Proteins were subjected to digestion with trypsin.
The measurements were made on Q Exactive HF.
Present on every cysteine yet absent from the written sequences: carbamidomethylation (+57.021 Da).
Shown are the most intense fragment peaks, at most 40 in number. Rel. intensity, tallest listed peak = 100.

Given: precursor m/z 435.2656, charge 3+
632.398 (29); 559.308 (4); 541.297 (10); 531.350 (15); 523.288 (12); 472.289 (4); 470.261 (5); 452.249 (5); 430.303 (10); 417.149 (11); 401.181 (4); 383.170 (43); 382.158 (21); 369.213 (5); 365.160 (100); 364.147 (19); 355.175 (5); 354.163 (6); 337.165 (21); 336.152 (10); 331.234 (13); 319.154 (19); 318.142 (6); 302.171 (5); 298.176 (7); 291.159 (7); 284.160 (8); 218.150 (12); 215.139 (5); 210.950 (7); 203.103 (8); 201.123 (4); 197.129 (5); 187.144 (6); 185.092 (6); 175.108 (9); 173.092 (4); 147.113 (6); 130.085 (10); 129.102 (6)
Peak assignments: 129.10 -> y1-H2O, 130.09 -> y1-NH3, 147.11 -> y1, 175.11 -> a2, 185.09 -> b2-H2O, 201.12 -> y2-NH3, 203.10 -> b2, 218.15 -> y2, 284.16 -> int. TTV-H2O, 298.18 -> b3-H2O, 302.17 -> int. TTV, 331.23 -> y3, 430.30 -> y4, 470.26 -> b5-H2O, 531.35 -> y5, 541.30 -> b6-H2O, 559.31 -> b6, 632.40 -> y6
Peptide candidates:
1. TTLTAAITTVLAK 0.99
Molecular formula: C58H106N14O19
Theoretical neutral mass: 1302.7759 Da
Precursor error: -0.7 ppm
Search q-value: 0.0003